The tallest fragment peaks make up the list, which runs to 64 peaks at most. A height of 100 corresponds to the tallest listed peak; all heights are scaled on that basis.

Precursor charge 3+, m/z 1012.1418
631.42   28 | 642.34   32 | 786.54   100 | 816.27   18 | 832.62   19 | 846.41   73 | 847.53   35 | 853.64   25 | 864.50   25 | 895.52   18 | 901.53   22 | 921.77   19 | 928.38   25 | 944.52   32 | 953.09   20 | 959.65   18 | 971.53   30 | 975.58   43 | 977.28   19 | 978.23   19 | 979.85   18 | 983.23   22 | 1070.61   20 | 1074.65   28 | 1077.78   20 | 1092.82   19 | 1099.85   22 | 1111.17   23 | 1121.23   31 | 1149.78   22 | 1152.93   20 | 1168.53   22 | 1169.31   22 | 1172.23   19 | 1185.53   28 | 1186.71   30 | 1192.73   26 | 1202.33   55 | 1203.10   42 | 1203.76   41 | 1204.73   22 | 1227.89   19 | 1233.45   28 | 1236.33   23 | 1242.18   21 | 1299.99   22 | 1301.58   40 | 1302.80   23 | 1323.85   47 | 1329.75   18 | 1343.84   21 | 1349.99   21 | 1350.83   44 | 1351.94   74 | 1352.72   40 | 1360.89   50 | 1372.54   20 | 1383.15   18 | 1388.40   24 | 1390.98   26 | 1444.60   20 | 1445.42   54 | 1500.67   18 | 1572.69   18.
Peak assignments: 631.42 y5; 642.34 b6; 786.54 b14^2+; 816.27 b7; 846.41 y7; 847.53 y7 M+1; 928.38 b8-NH3; 975.58 y8; 1070.61 y9-H2O; 1074.65 b9; 1185.53 b10-NH3 or y10-H2O; 1202.33 b10 or b21^2+; 1203.76 y10; 1204.73 y10 M+1; 1301.58 b11; 1323.85 b23^2+; 1350.83 y11; 1360.89 y23^2+; 1372.54 b12; 1388.40 b24^2+; 1444.60 b25^2+; 1500.67 b13
ID: NAEPTEC[Propionamide]EEQVAQALFDLENTNQELK (highly likely)
Molecular formula: C127H200N34O50S | Monoisotopic mass: 3033.3873 Da | Precursor mass error: +5.4 ppm | Share of listed intensity explained: 44% | Backbone bonds with an ion: 16 of 25 | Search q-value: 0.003 | Observed mass: 3033.404 Da

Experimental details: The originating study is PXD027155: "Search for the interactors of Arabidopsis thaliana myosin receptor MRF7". Taxonomy: Arabidopsis thaliana. Experimental condition: strain: Col-0; material: whole seedlings; genotype: overexpression of GFP-ΔMRF7 (lacking DUF593); treatment: GFP-Trap pull-down; time: 2 weeks; medium: half-strength MS agar; extract: GFP-Trap co-immunoprecipitate, in-gel trypsin digest. Proteins were proteolysed with trypsin. Instrument: LTQ Orbitrap Velos (fragmentation by CID). Fragments were measured at unit resolution, so match them within 0.5 m/z.